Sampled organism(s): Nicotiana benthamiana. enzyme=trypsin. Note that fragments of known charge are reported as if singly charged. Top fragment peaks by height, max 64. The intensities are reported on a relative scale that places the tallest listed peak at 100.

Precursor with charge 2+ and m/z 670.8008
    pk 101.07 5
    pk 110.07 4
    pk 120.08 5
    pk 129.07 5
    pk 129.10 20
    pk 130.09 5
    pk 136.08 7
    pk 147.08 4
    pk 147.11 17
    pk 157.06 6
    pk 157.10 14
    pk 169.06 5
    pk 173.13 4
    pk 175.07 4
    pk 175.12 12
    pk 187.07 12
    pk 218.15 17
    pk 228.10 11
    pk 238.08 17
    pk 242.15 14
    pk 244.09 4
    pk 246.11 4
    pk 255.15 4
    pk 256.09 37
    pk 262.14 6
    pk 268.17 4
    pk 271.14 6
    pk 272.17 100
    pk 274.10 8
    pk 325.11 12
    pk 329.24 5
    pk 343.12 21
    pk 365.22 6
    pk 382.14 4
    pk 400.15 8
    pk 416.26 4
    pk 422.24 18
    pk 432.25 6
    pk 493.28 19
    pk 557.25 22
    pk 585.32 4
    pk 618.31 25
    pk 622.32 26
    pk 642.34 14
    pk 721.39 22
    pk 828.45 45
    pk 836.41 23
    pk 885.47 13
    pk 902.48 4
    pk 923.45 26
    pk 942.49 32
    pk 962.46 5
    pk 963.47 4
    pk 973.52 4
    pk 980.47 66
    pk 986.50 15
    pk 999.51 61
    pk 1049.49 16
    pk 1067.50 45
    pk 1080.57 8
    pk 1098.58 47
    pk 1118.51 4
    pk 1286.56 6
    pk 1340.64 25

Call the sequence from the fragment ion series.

Taking the precursor at m/z 670.8008 with its charge of 2+, we get a neutral mass of 1339.587 Da.

We read the y series from the C-terminus, starting from water plus a proton (19.018):
y1 147.11: +128.09 = K
y2 218.15: +71.04 = A
y3 365.22: +147.07 = F
y4 422.24: +57.02 = G
y5 493.28: +71.04 = A
y6 622.32: +129.04 = E
y7 721.39: +99.07 = V
y8 836.41: +115.02 = D
y9 923.45: +87.04 = S
y10 980.47: +57.02 = G
y11 1067.50: +87.03 = S
MH+ - last y ion: 273.09 = possibly S + W (order not shown)

b ladder, read from the N-terminal end, beginning with a proton (1.007):
b? 187.07: +186.06 = possibly W, or A + D, or E + G (order not shown)
b? 274.10: +87.03 = S

The steps fix <186.06>SSGSDVEAGFAK, where a mass stands for residues that they leave open.

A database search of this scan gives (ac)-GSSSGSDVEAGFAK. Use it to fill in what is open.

186.06 Da is (ac)-GS, whose residues add up to 186.064.
Whole peptide: calculated 1339.589 Da, measured 1339.587.

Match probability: 99%
Fragment annotation:
101.07,int. AG-CO
120.08,imm F
129.07,int. AG
129.10,y1-H2O
130.09,y1-NH3
147.08,int. SS-CO
147.11,y1
157.06,int. SS-H2O
169.06,b2-H2O
175.07,int. SS
187.07,b2
218.15,y2
246.11,a3
256.09,b3-H2O
274.10,b3
343.12,b4-H2O
365.22,y3
400.15,b5-H2O
422.24,y4
493.28,y5
622.32,y6
721.39,y7
836.41,y8
923.45,y9
962.46,y10-H2O
980.47,y10
1049.49,y11-H2O
1067.50,y11